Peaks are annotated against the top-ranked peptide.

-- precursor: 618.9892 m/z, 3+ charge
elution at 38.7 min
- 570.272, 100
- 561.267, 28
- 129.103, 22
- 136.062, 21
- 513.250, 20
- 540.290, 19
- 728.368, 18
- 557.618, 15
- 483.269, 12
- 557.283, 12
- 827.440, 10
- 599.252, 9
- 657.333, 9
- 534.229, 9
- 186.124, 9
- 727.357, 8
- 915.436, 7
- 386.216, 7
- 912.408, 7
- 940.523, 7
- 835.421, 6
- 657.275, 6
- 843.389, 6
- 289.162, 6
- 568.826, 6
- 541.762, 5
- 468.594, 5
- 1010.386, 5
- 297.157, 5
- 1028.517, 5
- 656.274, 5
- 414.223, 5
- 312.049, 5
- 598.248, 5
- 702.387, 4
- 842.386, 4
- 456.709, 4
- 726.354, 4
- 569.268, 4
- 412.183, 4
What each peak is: 129.103 is y1-H2O; 186.124 is b2; 414.223 is y8++; 557.283 is y16+++; 557.618 is y16+++ isotope; 568.826 is y11++; 657.333 is y6; 702.387 is y14-H3PO4++; 728.368 is y7; 827.440 is y8; 835.421 is y16++; 915.436 is b9; 940.523 is y9; 1028.517 is b10
ID: GKPAS[+79.9663]PTPVIVASHTANK, probability 0.55; else GKPASPT[+79.9663]PVIVASHTANK, probability 0.35
Positional isomers that this scan does not fully resolve.
Protein: Coatomer subunit beta' (COPB2, P35606)

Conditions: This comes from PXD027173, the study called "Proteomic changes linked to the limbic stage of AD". Species of origin: Homo sapiens. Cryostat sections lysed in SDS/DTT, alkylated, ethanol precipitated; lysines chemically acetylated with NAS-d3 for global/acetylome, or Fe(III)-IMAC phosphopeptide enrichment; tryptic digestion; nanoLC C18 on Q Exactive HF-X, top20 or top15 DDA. Experimental condition: material: brain tissue, entorhinal cortex; clinical group: Alzheimer's disease (Braak stage III-IV); extract: Fe(III)-IMAC phosphopeptide enrichment. Proteolysis: trypsin. Spectra were acquired by HCD fragmentation.